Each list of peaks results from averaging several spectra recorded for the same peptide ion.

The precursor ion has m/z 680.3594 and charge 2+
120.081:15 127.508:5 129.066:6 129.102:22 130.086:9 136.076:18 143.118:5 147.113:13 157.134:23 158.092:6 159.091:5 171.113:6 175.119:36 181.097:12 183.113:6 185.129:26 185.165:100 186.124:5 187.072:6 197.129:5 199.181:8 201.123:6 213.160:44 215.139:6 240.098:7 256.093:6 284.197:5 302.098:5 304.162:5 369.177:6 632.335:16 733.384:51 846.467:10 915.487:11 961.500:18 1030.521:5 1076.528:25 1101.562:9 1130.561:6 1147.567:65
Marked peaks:
  185.165 a2
  1147.567 y10
  733.384 y6
  213.160 b2
  175.119 y1
  1076.528 y9
  961.500 y8
  632.335 y5
  846.467 y7
  158.092 y1-NH3
  171.113 int. VA
  187.072 int. AD
  215.139 int. IT
  302.098 int. ADS(fo)
  284.197 b3
  197.129 int. IT-H2O
  143.118 int. VA-CO
  304.162 y2
Best hit: LVADS(fo)ITSQLER [99%]
Modified residues: formylation on S5; Share of listed intensity explained: 64%; Bonds covered: 8 of 11; Source protein: Small ribosomal subunit protein uS3 (rpsC, P0A7V3); Taxon: Escherichia coli

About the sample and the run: Organism(s): Escherichia coli. Acquired with HCD fragmentation.